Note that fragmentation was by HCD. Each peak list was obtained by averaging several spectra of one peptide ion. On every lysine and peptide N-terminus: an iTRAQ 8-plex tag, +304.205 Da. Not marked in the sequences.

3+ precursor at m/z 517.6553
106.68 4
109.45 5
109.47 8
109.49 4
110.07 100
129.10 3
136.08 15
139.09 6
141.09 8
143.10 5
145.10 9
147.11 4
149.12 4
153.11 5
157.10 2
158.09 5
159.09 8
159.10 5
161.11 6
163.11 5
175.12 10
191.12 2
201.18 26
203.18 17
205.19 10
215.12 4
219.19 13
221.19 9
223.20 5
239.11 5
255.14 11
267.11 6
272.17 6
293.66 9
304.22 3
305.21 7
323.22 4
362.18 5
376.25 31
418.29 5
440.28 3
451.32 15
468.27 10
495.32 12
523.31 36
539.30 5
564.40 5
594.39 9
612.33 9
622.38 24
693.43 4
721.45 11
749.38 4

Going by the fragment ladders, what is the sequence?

Precursor at m/z 517.6553 and 3+, hence neutral mass 1549.944 Da.

y-ion ladder, read starting at the C-terminus, from H2O plus a proton (19.018):
y1 451.32: +432.30 = K(+304.21)
y2 564.40: +113.08 = L/I
y3 693.43: +129.03 = E
Remaining mass between the last y ion and MH+: 857.52 = an unread stretch

Reading from the N-terminal end, the b series starts at a proton (1.007):
b1 376.25: +375.24 = A with the terminal +304.21
b2 523.31: +147.06 = F
b3 622.38: +99.07 = V
b4 721.45: +99.07 = V

Given the precursor mass, the b ion at 721.45 and the y ion at 693.43 break bonds that are 137.08 apart: H

The peptide matched here is AFVVHELK; its mass is calculated as 1549.944 Da. Telling L from I takes more than these masses.

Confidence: almost certain
Peak identities: 110.07 (Imm-H); 239.11 (internal HE-CO); 267.11 (internal HE); 305.21 (intact tag); 376.25 (b1); 451.32 (y1); 495.32 (a2); 523.31 (b2); 564.40 (y2); 594.39 (a3); 622.38 (b3); 693.43 (y3); 721.45 (b4)